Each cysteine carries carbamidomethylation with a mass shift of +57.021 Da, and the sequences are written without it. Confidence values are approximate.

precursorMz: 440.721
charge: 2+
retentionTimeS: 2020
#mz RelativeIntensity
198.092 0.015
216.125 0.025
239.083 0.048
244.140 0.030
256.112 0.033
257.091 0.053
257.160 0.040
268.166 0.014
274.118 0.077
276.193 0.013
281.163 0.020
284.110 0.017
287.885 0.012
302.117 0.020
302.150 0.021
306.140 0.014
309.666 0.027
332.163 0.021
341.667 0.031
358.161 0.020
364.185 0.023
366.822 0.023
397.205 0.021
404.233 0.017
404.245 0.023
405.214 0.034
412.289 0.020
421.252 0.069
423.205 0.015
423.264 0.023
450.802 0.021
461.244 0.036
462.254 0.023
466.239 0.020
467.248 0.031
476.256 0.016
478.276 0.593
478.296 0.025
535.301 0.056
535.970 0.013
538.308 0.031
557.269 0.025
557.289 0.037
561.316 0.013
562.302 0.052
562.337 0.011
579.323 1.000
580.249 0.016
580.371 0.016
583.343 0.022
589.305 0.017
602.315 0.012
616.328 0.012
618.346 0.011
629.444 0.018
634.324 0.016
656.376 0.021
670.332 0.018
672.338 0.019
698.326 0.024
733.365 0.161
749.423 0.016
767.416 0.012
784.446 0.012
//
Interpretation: DWTGFVR
Estimated confidence: 75%
Competing matches: anything else 25%
Ion assignments: y3 = 421.252 | y4 = 478.276 | y5 = 579.323 | b2 = 302.117 | y2-NH3 = 257.160 | y3-NH3 = 404.233 | y4-NH3 = 461.244 | y5-H2O = 561.316 | y5-NH3 = 562.302 | y5-H2O²⁺ = 281.163 | a2 = 274.118 | internal TGFV = 405.214

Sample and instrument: Organism: Caulobacter vibrioides NA1000. The sample: strain: NA1000; medium: PYE. The digest was prepared with trypsin. Measured on timsTOF Pro.